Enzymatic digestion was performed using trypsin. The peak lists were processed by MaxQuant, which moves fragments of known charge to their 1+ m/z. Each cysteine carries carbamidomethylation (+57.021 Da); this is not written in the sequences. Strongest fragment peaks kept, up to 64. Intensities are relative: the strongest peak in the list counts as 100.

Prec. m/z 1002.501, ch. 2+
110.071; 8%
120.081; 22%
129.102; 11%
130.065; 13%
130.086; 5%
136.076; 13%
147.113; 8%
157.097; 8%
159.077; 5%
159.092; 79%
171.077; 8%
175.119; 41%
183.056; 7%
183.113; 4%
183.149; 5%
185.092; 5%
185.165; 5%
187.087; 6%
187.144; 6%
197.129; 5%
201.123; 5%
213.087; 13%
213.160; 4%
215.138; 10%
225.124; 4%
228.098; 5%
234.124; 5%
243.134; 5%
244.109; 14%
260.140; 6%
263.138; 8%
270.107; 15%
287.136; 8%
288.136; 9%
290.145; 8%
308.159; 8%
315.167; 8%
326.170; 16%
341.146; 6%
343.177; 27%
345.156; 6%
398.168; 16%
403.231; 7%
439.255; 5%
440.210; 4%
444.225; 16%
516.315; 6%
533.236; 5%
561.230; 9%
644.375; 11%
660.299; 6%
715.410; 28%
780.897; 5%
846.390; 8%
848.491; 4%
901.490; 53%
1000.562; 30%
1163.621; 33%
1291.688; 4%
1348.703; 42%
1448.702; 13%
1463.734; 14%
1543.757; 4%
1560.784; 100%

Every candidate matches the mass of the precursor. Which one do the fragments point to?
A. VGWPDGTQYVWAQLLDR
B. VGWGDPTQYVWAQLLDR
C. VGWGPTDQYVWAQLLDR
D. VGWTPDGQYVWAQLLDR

VGWTPDGQYVWAQLLDR, listed as D. Matches among the b and y ions: 12 for A, 12 for B, 12 for C and 17 for D.

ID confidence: very high
Ion assignments: [(129.102, "a2"), (136.076, "Y immonium"), (157.097, "b2"), (159.092, "W immonium"), (175.119, "y1"), (185.092, "internal PD-CO"), (213.087, "internal PD"), (244.109, "internal GW"), (260.140, "internal WT-CO"), (263.138, "internal YV"), (270.107, "internal PDG"), (288.136, "internal WT"), (290.145, "y2"), (343.177, "b3"), (345.156, "internal GWT"), (398.168, "internal PDGQ"), (403.231, "y3"), (444.225, "b4"), (516.315, "y4"), (561.230, "internal PDGQY"), (644.375, "y5"), (660.299, "internal PDGQYV"), (715.410, "y6"), (780.897, "y13^2"), (901.490, "y7"), (1000.562, "y8"), (1163.621, "y9"), (1291.688, "y10"), (1348.703, "y11"), (1463.734, "y12"), (1543.757, "y13-NH3"), (1560.784, "y13")]